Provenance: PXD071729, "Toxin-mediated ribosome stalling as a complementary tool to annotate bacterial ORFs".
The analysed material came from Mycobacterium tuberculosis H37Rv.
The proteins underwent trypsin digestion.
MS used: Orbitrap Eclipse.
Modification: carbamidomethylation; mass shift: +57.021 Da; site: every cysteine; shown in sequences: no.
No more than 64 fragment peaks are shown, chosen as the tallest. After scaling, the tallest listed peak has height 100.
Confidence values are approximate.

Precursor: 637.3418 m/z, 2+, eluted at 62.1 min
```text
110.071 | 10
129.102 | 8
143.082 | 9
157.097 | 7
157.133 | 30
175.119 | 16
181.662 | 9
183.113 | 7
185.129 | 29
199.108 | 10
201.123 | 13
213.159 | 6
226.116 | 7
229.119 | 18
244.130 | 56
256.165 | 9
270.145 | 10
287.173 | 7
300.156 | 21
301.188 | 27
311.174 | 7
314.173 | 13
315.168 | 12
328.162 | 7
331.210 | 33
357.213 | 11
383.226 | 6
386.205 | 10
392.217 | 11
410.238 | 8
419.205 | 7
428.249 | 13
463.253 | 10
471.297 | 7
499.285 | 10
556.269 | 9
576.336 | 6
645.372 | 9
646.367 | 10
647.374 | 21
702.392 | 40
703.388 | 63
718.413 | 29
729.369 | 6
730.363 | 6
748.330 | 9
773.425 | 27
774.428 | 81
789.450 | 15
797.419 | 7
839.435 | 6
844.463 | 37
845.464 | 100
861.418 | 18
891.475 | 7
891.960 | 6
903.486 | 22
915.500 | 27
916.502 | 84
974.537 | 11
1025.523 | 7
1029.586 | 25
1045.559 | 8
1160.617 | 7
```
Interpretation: LDAANAAALASSAK
Certainty: 0.99
Modifications: none
Formula: C53H92N16O20
Theoretical neutral mass: 1272.6674 Da
Intensity explained: 18%
Backbone bonds with an ion: 9 of 13
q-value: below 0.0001
Precursor neutral mass: 1272.669 Da
Fragment annotation: 129.102 [y1-H2O] | 201.123 [a2] | 229.119 [b2] | 287.173 [y3-H2O] | 300.156 [b3] | 392.217 [y4] | 463.253 [y5] | 556.269 [b6] | 576.336 [y6] | 647.374 [y7] | 718.413 [y8] | 789.450 [y9] | 903.486 [y10] | 974.537 [y11] | 1045.559 [y12]
Likely co-fragmented peptide: SGVLAAAGTVNGVR, 2+, precursor 636.36. Ions: 175.119 [y1] | 244.130 [b3] | 331.210 [y3] | 357.213 [b4] | 428.249 [b5] | 499.285 [b6] | 645.372 [y6] | 702.392 [y7] | 773.425 [y8] | 844.463 [y9] | 915.500 [y10]